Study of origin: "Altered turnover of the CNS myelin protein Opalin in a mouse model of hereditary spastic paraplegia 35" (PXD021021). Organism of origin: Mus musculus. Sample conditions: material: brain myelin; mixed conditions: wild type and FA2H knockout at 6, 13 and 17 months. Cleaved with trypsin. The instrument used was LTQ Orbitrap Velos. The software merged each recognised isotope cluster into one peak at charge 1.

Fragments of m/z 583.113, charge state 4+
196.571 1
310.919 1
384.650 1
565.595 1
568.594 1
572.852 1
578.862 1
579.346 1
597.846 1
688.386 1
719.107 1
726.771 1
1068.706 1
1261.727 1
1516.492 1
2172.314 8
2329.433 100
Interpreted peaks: 578.86 (prec-NH3^4), 688.39 (b9^2), 719.11 (b14^3), 1068.71 (y7), 1261.73 (b8), 2329.43 (prec)
Suggested sequence: (tmt)-AVFK(tmt)GGQDNIPVLK(tmt)R
Certainty: low, 60%
Observed mass: 2328.423 Da